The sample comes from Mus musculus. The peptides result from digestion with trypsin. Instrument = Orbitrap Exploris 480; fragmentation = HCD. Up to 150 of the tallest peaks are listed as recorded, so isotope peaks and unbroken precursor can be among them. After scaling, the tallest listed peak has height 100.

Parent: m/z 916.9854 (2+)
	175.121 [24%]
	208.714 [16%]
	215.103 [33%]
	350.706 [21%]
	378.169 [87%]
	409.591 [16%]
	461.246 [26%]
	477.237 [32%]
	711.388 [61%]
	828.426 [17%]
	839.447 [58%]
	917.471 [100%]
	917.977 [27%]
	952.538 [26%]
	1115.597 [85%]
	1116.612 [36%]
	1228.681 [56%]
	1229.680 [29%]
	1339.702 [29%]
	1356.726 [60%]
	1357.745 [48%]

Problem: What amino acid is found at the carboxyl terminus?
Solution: Residue: asparagine (N).

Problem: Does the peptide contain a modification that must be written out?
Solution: No, none.

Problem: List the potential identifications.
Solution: DVYVQLYLQHLTARN (confidence 0.99)

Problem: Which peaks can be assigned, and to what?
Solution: y4 at 461.246 | y6 at 711.388 | y7 at 839.447 | y8 at 952.538 | y9 at 1115.597 | y10 at 1228.681 | y11 at 1356.726 | b2 at 215.103 | b3 at 378.169 | b4 at 477.237 | y11-NH3 at 1339.702 | y10+i at 1229.680

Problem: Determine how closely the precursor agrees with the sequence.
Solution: Compared with the calculated m/z (916.9863), the error amounts to -1.0 ppm.

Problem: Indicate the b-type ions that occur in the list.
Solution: b2, b3 and b4.